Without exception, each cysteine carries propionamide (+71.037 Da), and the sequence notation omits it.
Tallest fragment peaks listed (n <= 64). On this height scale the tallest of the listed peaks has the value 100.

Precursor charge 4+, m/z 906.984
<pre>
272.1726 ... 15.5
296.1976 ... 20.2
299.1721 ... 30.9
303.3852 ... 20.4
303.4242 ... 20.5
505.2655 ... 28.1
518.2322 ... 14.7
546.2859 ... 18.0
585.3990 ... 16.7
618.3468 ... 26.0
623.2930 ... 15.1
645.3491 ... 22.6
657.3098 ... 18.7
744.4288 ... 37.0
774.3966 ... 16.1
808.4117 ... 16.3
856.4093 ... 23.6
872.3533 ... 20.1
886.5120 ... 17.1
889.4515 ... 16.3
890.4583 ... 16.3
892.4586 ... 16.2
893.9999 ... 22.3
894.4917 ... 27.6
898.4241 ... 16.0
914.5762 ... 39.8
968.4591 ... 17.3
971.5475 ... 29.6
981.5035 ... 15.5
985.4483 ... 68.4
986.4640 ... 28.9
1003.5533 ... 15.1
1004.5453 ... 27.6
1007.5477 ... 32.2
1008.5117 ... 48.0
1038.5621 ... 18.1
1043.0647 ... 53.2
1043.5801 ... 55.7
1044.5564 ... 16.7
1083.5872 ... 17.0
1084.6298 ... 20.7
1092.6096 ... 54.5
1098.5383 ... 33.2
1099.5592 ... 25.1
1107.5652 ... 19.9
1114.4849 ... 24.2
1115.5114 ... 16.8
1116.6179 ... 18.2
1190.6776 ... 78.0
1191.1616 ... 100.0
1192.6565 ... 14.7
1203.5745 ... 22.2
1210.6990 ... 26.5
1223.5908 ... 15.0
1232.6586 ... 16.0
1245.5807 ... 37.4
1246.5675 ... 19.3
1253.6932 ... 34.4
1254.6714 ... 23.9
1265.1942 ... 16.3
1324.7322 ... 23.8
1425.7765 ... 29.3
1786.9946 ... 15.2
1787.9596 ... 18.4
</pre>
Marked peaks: 505.2655 y4 | 618.3468 y5 +L | 1003.5533 y9 | 1116.6179 y10 +L | 1253.6932 y11 +H | 1324.7322 y12 +A | 1425.7765 y13 +T | 1786.9946 y16 +FTL | 893.9999 y16 2+ | 1007.5477 y19 2+ +GAV | 1043.0647 y20 2+ +A | 1092.6096 y21 2+ +V | 1190.6776 y23 2+ +PV | 657.3098 b6 | 856.4093 b8 +AQ | 985.4483 b9 +E | 1098.5383 b10 +L | 1245.5807 b11 +M[+15.9949] | 1083.5872 y21-H2O 2+ | 296.1976 PVV internal | 299.1721 QAV internal | 518.2322 QELM[+15.9949] internal
Best hit: ILDDEAAQELM[+15.9949]PVVAGAVFTLTAHLSQAVLTEQK (prob. 0.90)
Mods: oxidation on M11
Backbone bonds with an ion: 16 of 33
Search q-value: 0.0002
Taxon: Homo sapiens
Observed mass: 3623.907 Da

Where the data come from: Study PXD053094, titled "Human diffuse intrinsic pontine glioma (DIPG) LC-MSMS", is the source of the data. Material from Homo sapiens was analysed. Recorded for this sample: material: anti-Flag immunoprecipitate from whole-cell lysate; extract: Flag affinity pull-down, SDS-PAGE gel bands. The proteins were cleaved with trypsin. Instrument = Q Exactive HF; fragmentation = HCD.